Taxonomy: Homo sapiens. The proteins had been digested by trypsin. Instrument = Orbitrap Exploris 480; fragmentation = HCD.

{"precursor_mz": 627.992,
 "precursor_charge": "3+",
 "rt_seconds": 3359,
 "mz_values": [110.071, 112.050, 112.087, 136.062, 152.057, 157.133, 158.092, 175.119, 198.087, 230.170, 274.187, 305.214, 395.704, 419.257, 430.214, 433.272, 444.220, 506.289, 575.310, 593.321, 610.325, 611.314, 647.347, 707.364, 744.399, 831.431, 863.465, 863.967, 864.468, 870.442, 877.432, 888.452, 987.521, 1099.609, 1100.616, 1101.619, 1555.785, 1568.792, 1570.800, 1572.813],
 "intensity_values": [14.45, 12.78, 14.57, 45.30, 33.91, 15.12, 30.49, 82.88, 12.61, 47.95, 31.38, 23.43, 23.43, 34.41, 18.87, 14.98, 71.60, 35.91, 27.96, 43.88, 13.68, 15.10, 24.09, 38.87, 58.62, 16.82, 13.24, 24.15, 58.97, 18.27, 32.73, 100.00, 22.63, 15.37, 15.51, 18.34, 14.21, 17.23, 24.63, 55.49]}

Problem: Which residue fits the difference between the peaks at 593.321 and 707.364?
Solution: The observed gap, 114.043, agrees with the residue mass of asparagine (N), 114.043.

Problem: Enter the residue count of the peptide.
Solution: A total of 16 residues.

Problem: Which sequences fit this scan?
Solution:
1. (+304.21)-NSSNTSVGSPSNTIGR, 0.99

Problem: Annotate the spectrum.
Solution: y9 888.452; y1 175.119; y7 744.399; b3 593.321; b4 707.364; b2 506.289; b1 419.257; b6-H2O 877.432; y1-NH3 158.092; b3-H2O 575.310; y6 647.347; tag ion 305.214; y10 987.521; y9-H2O 870.442; y8 831.431; imm R-NH3 112.087

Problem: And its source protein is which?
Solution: CLIP-associating protein 1 (CLASP1, Q7Z460), residues 1083 to 1098.

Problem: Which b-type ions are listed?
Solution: b1, b2, b3 and b4.